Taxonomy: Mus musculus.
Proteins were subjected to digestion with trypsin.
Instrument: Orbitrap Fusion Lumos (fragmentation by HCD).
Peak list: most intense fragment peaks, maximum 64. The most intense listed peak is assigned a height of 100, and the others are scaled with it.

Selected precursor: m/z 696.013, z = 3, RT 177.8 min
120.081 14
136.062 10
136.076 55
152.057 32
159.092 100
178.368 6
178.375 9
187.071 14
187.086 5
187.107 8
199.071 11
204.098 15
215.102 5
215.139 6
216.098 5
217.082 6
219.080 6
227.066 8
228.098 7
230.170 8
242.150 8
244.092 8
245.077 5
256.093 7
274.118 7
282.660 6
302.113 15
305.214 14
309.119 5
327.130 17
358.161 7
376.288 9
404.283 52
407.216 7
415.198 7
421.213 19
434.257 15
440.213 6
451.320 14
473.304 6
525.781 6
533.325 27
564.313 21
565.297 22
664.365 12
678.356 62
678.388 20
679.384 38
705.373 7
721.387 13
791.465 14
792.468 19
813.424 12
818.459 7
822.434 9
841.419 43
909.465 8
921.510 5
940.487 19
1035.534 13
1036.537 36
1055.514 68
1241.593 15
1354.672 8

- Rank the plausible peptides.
  - (tmtpro)-VC(cam)NYVDWIQDTIAAN (prob. 99%)

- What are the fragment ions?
  204.098 -> y2+, 404.283 -> b1+, 564.313 -> b2+, 678.356 -> b3+, 841.419 -> b4+, 940.487 -> b5+, 1055.514 -> b6+, 1241.593 -> b7+, 1354.672 -> b8+, 187.071 -> y2-NH3+, 376.288 -> a1+, 813.424 -> a4+, 187.107 -> internal VD-CO, 199.071 -> internal DT-H2O, 215.102 -> internal VD, 215.139 -> internal TI, 216.098 -> internal QD-CO, 217.082 -> internal DT, 242.150 -> internal IQ, 244.092 -> internal QD, 274.118 -> internal DW-CO, 302.113 -> internal DW, 415.198 -> internal DWI, 136.076 -> Y immonium, 159.092 -> W immonium, 305.214 -> tag ion

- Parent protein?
  Trypsin-5 (Try5, Q9QUK9), residues 232 to 246 (other genes whose proteins hold it: 4).

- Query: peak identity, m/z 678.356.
  m/z 678.356 is assigned as b3+, that is, the first 3 residues (VCN), charge 1+.

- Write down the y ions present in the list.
  y2.